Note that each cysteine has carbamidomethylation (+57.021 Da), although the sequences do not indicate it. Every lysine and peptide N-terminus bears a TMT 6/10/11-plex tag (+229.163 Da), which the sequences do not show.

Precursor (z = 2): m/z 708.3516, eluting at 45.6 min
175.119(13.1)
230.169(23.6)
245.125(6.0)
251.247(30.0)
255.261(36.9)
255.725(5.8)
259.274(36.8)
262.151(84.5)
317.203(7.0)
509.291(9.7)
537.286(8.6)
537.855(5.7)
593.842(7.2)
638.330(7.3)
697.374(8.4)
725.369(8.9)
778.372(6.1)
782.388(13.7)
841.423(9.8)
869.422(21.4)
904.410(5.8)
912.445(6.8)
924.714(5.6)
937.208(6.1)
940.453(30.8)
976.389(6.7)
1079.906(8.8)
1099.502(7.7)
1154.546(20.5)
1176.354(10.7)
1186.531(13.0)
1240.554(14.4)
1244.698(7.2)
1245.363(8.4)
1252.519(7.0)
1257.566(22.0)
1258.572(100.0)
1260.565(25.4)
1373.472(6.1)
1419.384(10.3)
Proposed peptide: SGYTSGSAVDSR
Confidence in the match: confident
Mods: only the fixed ones; Elemental formula: C55[13C]4H95N16[15N]O23; Theoretical neutral mass: 1414.6891 Da; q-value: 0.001; Protein match: Uncharacterized protein (MGAL_10B054671, A0A8B6E647); Residues: 2005-2016; Species: Mytilus galloprovincialis; Neutral mass: 1414.689 Da; Residues the ladder does not order: G2-Y3, V9-D10
Assigned peaks: 175.119 y1, 230.169 tag ion, 245.125 y2-NH3, 262.151 y2, 317.203 b1, 509.291 a3, 537.286 b3, 638.330 b4, 697.374 a5, 725.369 b5, 778.372 y8, 782.388 b6, 841.423 a7, 869.422 b7, 940.453 b8, 1099.502 y11, 1154.546 b10

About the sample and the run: This sample is of Mytilus galloprovincialis origin. The sample: run type: fraction series; material: gills; mixed conditions: control, solvent control (acetone) and TDCPP 10 µg/L at 7 and 28 days; extract: high pH reversed-phase peptide fraction; fraction: fraction 2. Digestion protease: trypsin. MS used: LTQ Orbitrap Elite.